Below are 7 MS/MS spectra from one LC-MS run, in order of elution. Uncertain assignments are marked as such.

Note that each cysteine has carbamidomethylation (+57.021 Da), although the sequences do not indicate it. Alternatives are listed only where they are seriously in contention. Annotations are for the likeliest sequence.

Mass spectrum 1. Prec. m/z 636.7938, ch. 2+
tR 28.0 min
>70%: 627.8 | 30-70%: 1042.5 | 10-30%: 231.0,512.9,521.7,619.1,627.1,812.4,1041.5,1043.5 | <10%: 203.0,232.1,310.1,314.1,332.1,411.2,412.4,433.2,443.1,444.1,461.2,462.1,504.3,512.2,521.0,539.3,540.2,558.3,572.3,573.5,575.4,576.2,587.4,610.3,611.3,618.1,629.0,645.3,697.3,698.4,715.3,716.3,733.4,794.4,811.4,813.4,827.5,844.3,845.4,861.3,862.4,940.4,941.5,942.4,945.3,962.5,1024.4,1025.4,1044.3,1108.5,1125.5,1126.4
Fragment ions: a2 = 203.0 | b2 = 231.0 | y2 = 310.1 | b3 = 332.1 | y3 = 411.2 | y3 isotope = 412.4 | b4-H2O = 443.1 | b4-H2O isotope = 444.1 | b4 = 461.2 | b4 isotope = 462.1 | y9-H2O^2 = 512.9 | y9^2 = 521.7 | y4 = 539.3 | y4 isotope = 540.2 | b5 = 576.2 | y10^2 = 587.4 | y5 = 610.3 | y5 isotope = 611.3 | parent-H2O^2 = 627.8 | y6 = 697.3 | y6 isotope = 698.4 | y7 = 812.4 | y7 isotope = 813.4 | b8-H2O = 844.3 | b8 = 862.4 | y8 = 941.5 | y8 isotope = 942.4 | y9-H2O = 1024.4 | y9 = 1042.5 | y9 isotope = 1043.5 | b10 = 1126.4
Proposed peptide: VMTEN[Deamidated]SAQTYK
Posterior probability: 80%
Alternative assignments: VMTENSAQ[Deamidated]TYK, 15%
Localization is not certain.
Precursor neutral mass: 1271.573 Da

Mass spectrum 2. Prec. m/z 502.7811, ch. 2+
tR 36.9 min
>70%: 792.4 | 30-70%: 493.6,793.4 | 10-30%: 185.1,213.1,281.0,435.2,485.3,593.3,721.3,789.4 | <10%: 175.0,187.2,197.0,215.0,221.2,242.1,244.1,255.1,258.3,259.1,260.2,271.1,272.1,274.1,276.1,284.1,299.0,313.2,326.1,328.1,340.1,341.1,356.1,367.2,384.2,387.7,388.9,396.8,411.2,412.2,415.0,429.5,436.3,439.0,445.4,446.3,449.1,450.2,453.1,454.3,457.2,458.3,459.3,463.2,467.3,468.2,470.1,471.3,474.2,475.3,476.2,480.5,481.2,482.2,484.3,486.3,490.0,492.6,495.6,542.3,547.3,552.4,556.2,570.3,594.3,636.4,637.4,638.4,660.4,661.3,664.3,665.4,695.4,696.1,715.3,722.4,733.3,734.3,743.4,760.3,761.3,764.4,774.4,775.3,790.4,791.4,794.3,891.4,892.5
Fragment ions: y1 = 175.0 | a2 = 185.1 | b2 = 213.1 | y2 = 272.1 | b3 = 284.1 | a4 = 313.2 | a5 = 384.2 | y8^2 = 396.8 | b5 = 412.2 | y3 = 435.2 | y3 isotope = 436.3 | b6-H2O = 481.2 | b6-H2O isotope = 482.2 | parent-H2O^2 = 493.6 | b7 = 570.3 | y5 = 593.3 | y5 isotope = 594.3 | y6 = 664.3 | y6 isotope = 665.4 | y7 = 721.3 | y7 isotope = 722.4 | b8 = 733.3 | b8 isotope = 734.3 | y8-H2O = 774.4 | y8 = 792.4 | y8 isotope = 793.4 | y9 = 891.4 | y9 isotope = 892.5
Proposed peptide: IVAGASAYPR
Posterior probability: 99%
Alternative assignments: n/a
Calculated monoisotopic mass: 1003.5451 Da | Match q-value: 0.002 | Precursor neutral mass: 1003.548 Da

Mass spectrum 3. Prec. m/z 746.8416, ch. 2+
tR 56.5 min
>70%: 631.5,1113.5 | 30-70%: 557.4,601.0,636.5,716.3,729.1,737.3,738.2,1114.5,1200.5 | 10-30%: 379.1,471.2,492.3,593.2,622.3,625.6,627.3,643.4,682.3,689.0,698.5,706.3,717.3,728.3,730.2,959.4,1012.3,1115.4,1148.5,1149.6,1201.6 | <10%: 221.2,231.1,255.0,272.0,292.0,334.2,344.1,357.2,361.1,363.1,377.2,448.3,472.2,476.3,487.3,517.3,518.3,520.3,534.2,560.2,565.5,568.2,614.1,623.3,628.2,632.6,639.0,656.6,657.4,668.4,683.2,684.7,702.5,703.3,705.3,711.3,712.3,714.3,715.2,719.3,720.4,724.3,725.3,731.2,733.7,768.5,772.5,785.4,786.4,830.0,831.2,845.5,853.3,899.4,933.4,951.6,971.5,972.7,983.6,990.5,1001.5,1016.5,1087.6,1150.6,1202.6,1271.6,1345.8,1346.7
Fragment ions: b2 = 221.2 | b3 = 292.0 | b4-H2O = 361.1 | y3 = 377.2 | b4 = 379.1 | b5 = 476.3 | y4 = 492.3 | y9^2 = 557.4 | y5 = 593.2 | y10^2 = 601.0 | y11^2 = 636.5 | y6 = 706.3 | parent-H2O^2 = 737.3 | y7 = 853.3 | b8 = 899.4 | y8 = 1016.5 | y9 = 1113.5 | y9 isotope = 1114.5 | b10 = 1115.4 | y10 = 1200.5 | y10 isotope = 1201.6 | y11 = 1271.6
Proposed peptide: GYASPYM[Oxidation]ITDTEK picked at isotope +1
Posterior probability: 99%
Alternative assignments: n/a
Calculated monoisotopic mass: 1490.6599 Da | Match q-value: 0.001 | Precursor neutral mass: 1491.669 Da (M+1 peak)

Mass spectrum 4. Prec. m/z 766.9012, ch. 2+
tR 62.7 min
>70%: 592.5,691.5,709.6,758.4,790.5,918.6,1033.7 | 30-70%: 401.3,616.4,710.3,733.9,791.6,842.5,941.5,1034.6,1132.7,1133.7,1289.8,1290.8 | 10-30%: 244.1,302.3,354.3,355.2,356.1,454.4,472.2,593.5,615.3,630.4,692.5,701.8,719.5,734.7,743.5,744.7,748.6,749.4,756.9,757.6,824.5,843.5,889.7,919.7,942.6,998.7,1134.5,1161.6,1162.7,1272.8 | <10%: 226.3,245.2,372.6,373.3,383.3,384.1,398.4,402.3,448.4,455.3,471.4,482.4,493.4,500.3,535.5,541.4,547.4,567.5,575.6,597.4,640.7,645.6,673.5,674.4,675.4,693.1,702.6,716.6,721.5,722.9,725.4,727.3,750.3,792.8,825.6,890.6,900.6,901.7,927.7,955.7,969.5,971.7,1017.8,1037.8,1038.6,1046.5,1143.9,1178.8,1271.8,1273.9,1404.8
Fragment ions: y2 = 244.1 | b3 = 302.3 | y3-H2O = 354.3 | y3-NH3 = 355.2 | a4 = 373.3 | b4-H2O = 383.3 | b4 = 401.3 | b4 isotope = 402.3 | a5 = 472.2 | b5-H2O = 482.4 | b5 = 500.3 | y5 = 592.5 | y5 isotope = 593.5 | b6-H2O = 597.4 | b6 = 615.3 | y11^2 = 616.4 | y6-NH3 = 674.4 | y6 = 691.5 | y6 isotope = 692.5 | y13^2 = 709.6 | b7-H2O = 725.4 | b7 = 743.5 | y7 = 790.5 | y7 isotope = 791.6 | b8-H2O = 824.5 | b8-H2O isotope = 825.6 | b8 = 842.5 | b8 isotope = 843.5 | y8-H2O = 900.6 | y8 = 918.6 | y8 isotope = 919.7 | b9 = 941.5 | b9 isotope = 942.6 | b10 = 998.7 | y9 = 1033.7 | y9 isotope = 1034.6 | y10 = 1132.7 | y10 isotope = 1133.7 | b11 = 1161.6 | b11 isotope = 1162.7 | b12-H2O = 1271.8 | b12 = 1289.8 | b12 isotope = 1290.8
Proposed peptide: N[Deamidated]GEVVDKVVGYQPK
Posterior probability: 98%
Alternative assignments: n/a
Calculated monoisotopic mass: 1531.7882 Da | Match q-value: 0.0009 | Precursor neutral mass: 1531.788 Da

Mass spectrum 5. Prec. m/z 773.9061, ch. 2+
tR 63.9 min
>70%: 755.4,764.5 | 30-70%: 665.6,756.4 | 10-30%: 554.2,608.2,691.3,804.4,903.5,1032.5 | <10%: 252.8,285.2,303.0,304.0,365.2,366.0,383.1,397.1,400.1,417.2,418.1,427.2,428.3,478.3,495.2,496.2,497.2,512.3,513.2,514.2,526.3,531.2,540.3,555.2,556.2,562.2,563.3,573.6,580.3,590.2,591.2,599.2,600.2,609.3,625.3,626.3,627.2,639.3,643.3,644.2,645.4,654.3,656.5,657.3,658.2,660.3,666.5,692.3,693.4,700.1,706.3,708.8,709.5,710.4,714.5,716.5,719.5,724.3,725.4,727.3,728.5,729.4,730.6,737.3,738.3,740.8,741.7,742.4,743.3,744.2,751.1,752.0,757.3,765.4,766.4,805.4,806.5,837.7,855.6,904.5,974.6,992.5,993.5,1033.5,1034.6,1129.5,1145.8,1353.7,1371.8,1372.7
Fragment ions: b4-H2O = 383.1 | y3 = 417.2 | b5-H2O = 496.2 | b5-H2O isotope = 497.2 | b5 = 514.2 | y4 = 554.2 | y4 isotope = 555.2 | y10-H2O^2 or y10-NH3^2 = 608.2 | b6-H2O = 625.3 | b6 = 643.3 | y11^2 = 665.6 | y5 = 691.3 | y5 isotope = 692.3 | y12^2 = 708.8 | b7-H2O = 724.3 | b7-H2O isotope = 725.4 | b7 = 742.4 | b7 isotope = 743.3 | parent-H2O^2 = 764.5 | y6 = 804.4 | y6 isotope = 805.4 | y7 = 903.5 | y7 isotope = 904.5 | b9 = 992.5 | b9 isotope = 993.5 | y8 = 1032.5 | y8 isotope = 1033.5 | b10 = 1129.5 | b12-H2O = 1353.7
Proposed peptide: ESPSLEVIHHLER picked at isotope +1
Posterior probability: 99%
Alternative assignments: n/a
Calculated monoisotopic mass: 1544.7947 Da | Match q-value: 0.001 | Precursor neutral mass: 1545.798 Da (M+1 peak)

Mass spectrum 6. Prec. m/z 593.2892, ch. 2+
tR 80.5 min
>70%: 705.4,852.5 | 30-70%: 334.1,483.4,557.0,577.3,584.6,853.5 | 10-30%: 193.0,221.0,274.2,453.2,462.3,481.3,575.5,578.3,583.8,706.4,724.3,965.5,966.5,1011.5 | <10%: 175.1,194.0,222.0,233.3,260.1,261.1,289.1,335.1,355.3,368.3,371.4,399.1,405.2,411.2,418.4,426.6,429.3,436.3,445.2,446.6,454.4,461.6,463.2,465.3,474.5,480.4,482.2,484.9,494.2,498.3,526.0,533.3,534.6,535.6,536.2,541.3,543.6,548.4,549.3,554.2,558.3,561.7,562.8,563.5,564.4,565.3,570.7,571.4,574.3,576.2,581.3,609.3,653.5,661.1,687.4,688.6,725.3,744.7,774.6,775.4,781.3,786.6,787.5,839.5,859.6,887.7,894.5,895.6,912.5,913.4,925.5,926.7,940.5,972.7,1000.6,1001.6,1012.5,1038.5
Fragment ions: y1 = 175.1 | a2 = 193.0 | b2 = 221.0 | y2 = 274.2 | b3 = 334.1 | y3 = 405.2 | y4-NH3 = 445.2 | a4 = 453.2 | y4 = 462.3 | b4 = 481.3 | b4 isotope = 482.2 | y8^2 = 483.4 | y5 = 577.3 | y5 isotope = 578.3 | parent-H2O^2 = 584.6 | b5 = 609.3 | y6 = 705.4 | y6 isotope = 706.4 | b6 = 724.3 | b6 isotope = 725.3 | y7 = 852.5 | y7 isotope = 853.5 | b8-H2O = 894.5 | b8-H2O isotope = 895.6 | b8 = 912.5 | b8 isotope = 913.4 | y8 = 965.5 | y8 isotope = 966.5 | b9 = 1011.5 | b9 isotope = 1012.5
Proposed peptide: GYLFQN[Deamidated]GMVR
Posterior probability: 99%
Alternative assignments: n/a
Calculated monoisotopic mass: 1184.5648 Da | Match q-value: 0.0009 | Precursor neutral mass: 1184.564 Da

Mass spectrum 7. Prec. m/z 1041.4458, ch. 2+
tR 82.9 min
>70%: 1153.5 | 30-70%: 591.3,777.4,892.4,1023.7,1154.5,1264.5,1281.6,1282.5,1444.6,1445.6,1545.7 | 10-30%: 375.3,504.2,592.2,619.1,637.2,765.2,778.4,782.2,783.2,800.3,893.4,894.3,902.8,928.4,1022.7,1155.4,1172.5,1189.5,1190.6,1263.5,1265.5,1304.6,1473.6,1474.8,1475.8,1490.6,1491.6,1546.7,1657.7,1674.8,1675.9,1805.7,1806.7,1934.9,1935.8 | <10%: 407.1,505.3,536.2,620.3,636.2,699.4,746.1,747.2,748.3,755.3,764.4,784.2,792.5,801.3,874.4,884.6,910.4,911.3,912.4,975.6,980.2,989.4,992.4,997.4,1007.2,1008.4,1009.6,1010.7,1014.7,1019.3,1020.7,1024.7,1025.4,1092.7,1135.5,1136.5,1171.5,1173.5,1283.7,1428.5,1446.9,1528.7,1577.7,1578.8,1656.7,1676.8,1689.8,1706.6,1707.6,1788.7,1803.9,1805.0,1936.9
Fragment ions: y3 = 375.3 | b3 = 407.1 | y4 = 504.2 | b4 = 536.2 | y5 = 591.3 | y5 isotope = 592.2 | b5-H2O = 619.1 | b5 = 637.2 | y6 = 777.4 | y6 isotope = 778.4 | b6-H2O = 782.2 | b6 = 800.3 | b6 isotope = 801.3 | y7-H2O = 874.4 | y7 = 892.4 | y7 isotope = 893.4 | b7-H2O = 910.4 | b7 = 928.4 | b8-NH3 = 1025.4 | y9-H2O = 1135.5 | y9-NH3 = 1136.5 | y9 = 1153.5 | y9 isotope = 1154.5 | b9-H2O = 1171.5 | b9-NH3 = 1172.5 | b9-NH3 isotope = 1173.5 | b9 = 1189.5 | b9 isotope = 1190.6 | y10-H2O = 1263.5 | y10-NH3 = 1264.5 | y10-NH3 isotope = 1265.5 | y10 = 1281.6 | y10 isotope = 1282.5 | b10 = 1304.6 | y11 = 1444.6 | y11 isotope = 1445.6 | b11-NH3 = 1473.6 | b11 = 1490.6 | b11 isotope = 1491.6 | y12-NH3 = 1528.7 | y12 = 1545.7 | y12 isotope = 1546.7 | b12 = 1577.7 | b12 isotope = 1578.8 | y13-H2O = 1656.7 | y13-NH3 = 1657.7 | y13 = 1674.8 | y13 isotope = 1675.9 | b13-NH3 = 1689.8 | b13 = 1706.6 | b14-NH3 = 1788.7 | y14 = 1803.9 | y14 isotope = 1805.0 | b14 = 1805.7 | b14 isotope = 1806.7 | b15 = 1934.9 | b15 isotope = 1935.8
Proposed peptide: NYEETYQNFDWSEVEK picked at isotope +1
Posterior probability: 99%
Alternative assignments: n/a
Calculated monoisotopic mass: 2079.8698 Da | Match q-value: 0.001 | Precursor neutral mass: 2080.877 Da (M+1 peak)

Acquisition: Sample species: Thermaerobacillus caldiproteolyticus. Recorded for this sample: strain: 1A02591; material: culture supernatant (secretome); medium: casein medium (0.3% casein, 0.2% yeast extract, artificial seawater, pH 7.5); time: 12 h growth at 55°C; extract: TCA/acetone precipitated proteins, trypsin digest; genome: JAEILW000000000. Digestion of the proteins employed trypsin. Peptides were fragmented with CID and the spectra were recorded on LTQ Orbitrap Elite. Low-resolution MS/MS; allow 0.5 m/z on fragment masses.